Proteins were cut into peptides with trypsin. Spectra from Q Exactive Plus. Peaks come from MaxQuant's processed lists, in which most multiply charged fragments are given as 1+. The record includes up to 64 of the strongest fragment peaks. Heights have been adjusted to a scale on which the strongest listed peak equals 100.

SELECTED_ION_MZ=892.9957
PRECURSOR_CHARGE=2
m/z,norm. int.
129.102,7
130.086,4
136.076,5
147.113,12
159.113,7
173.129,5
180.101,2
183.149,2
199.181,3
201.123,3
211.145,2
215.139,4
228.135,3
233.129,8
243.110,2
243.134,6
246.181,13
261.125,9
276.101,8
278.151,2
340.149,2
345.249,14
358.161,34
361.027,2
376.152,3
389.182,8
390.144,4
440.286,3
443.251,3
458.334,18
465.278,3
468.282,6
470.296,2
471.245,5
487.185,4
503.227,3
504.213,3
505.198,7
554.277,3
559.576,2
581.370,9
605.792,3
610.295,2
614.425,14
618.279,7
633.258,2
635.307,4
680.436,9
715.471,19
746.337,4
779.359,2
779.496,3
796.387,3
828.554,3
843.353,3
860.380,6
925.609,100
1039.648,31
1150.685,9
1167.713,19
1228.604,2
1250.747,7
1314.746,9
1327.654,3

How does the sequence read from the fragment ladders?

Precursor neutral mass is 1783.977 Da (m/z 892.9957, charge state 2+).

y ladder as read from the C-terminus, with water plus a proton (19.018) as the base:
y1 147.113: +128.095 = K
y2 246.181: +99.068 = V
y3 345.249: +99.068 = V
y4 458.334: +113.085 = L/I
y(n) 614.425: +156.091 = perhaps R, or G + V (order unknown)
y(n) 715.471: +101.046 = T
y(n) 828.554: +113.083 = L/I
y(n) 925.609: +97.055 = P
y(n) 1039.648: +114.039 = N
y(n) 1167.713: +128.065 = Q
y(n) 1314.746: +147.033 = M(+15.99)
From the last y ion to the whole peptide (MH+): 470.24 = a gap, left open

In the b series, reading runs from the N-terminus and begins at a proton (1.007):
b2 243.134: +242.127 = perhaps E + L/I, or K + N (order unknown)
b3 358.161: +115.027 = D
b4 471.245: +113.084 = L/I
b5 618.279: +147.034 = M(+15.99)
b6 746.337: +128.058 = Q
b7 860.380: +114.043 = N
b(n) 1327.654: +467.274 = a gap, left open

Combined: [242.127 Da]DLM[+15.9949]QNPLT[156.091 Da]LVVK. These steps give only the mass of each gap. Leu and Ile weigh the same, so both are written L.

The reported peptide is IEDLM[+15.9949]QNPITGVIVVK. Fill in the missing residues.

242.127 Da is IE, whose residues add up to 242.127.
156.091 Da is GV, whose residues add up to 156.090.
Whole peptide: calculated 1783.975 Da, measured 1783.977.

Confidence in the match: firm
Assigned peaks:
  925.61 y9
  358.16 b3
  1039.65 y10
  715.47 y7
  1167.71 y11
  458.33 y4
  345.25 y3
  614.43 y6
  246.18 y2
  147.11 y1
  581.37 int. PITGVI
  1314.75 y12
  1150.69 y11-NH3
  261.13 int. LM[+15.9949]
  276.10 int. M[+15.9949]Q
  389.18 int. LM[+15.9949]Q
  1250.75 y12-CH4SO
  505.20 int. EDLM[+15.9949]
  129.10 y1-H2O
  618.28 b5
  468.28 int. PITGV
  243.13 b2
  860.38 b7
  471.25 b4
  390.14 int. M[+15.9949]QN
  215.14 a2
  130.09 y1-NH3
  746.34 b6
  504.21 int. DLM[+15.9949]Q
  843.35 b7-NH3
  796.39 b7-CH4SO
  376.15 int. DLM[+15.9949]
  828.55 y8
  503.23 int. LM[+15.9949]QN
  443.25 a4
  1327.65 b12
  183.15 int. PI-CO
  243.11 int. QN
  340.15 b3-H2O
  211.15 int. PI